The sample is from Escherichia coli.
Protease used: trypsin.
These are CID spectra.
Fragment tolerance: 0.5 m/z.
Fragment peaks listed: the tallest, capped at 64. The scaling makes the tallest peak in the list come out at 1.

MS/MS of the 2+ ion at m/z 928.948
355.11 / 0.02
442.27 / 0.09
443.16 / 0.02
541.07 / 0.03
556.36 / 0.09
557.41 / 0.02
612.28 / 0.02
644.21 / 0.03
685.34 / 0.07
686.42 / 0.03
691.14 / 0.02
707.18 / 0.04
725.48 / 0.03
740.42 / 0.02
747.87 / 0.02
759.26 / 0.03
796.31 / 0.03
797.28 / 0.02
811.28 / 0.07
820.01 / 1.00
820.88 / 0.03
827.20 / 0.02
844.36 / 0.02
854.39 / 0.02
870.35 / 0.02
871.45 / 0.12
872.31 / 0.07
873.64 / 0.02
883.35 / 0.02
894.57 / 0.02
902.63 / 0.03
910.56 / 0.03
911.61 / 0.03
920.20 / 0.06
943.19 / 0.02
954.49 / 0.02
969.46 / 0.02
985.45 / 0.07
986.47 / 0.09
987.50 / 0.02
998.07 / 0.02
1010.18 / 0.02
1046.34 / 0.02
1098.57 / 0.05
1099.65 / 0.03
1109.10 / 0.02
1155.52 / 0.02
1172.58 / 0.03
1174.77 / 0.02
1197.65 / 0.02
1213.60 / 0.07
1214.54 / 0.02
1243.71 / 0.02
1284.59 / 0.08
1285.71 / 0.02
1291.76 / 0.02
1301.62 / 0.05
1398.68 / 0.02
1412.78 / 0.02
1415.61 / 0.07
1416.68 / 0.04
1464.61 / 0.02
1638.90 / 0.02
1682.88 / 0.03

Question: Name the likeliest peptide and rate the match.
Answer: FAPEQADLNWENPAVR, 99%

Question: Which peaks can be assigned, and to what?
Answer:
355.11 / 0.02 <?>
442.27 / 0.09 <y4>
443.16 / 0.02 <y4 isotope>
541.07 / 0.03 <?>
556.36 / 0.09 <y5>
557.41 / 0.02 <y5 isotope>
612.28 / 0.02 <?>
644.21 / 0.03 <b6>
685.34 / 0.07 <y6>
686.42 / 0.03 <y6 isotope>
691.14 / 0.02 <?>
707.18 / 0.04 <?>
725.48 / 0.03 <?>
740.42 / 0.02 <?>
747.87 / 0.02 <?>
759.26 / 0.03 <b7>
796.31 / 0.03 <?>
797.28 / 0.02 <?>
811.28 / 0.07 <?>
820.01 / 1.00 <y14++>
820.88 / 0.03 <?>
827.20 / 0.02 <?>
844.36 / 0.02 <?>
854.39 / 0.02 <?>
870.35 / 0.02 <?>
871.45 / 0.12 <y7>
872.31 / 0.07 <?>
873.64 / 0.02 <?>
883.35 / 0.02 <?>
894.57 / 0.02 <?>
902.63 / 0.03 <?>
910.56 / 0.03 <?>
911.61 / 0.03 <?>
920.20 / 0.06 <?>
943.19 / 0.02 <?>
954.49 / 0.02 <?>
969.46 / 0.02 <b9-NH3>
985.45 / 0.07 <y8>
986.47 / 0.09 <b9>
987.50 / 0.02 <b9 isotope>
998.07 / 0.02 <?>
1010.18 / 0.02 <?>
1046.34 / 0.02 <?>
1098.57 / 0.05 <y9>
1099.65 / 0.03 <y9 isotope>
1109.10 / 0.02 <?>
1155.52 / 0.02 <b10-NH3>
1172.58 / 0.03 <b10>
1174.77 / 0.02 <?>
1197.65 / 0.02 <?>
1213.60 / 0.07 <y10>
1214.54 / 0.02 <y10 isotope>
1243.71 / 0.02 <?>
1284.59 / 0.08 <?>
1285.71 / 0.02 <?>
1291.76 / 0.02 <?>
1301.62 / 0.05 <b11>
1398.68 / 0.02 <?>
1412.78 / 0.02 <y12>
1415.61 / 0.07 <b12>
1416.68 / 0.04 <b12 isotope>
1464.61 / 0.02 <?>
1638.90 / 0.02 <?>
1682.88 / 0.03 <b15>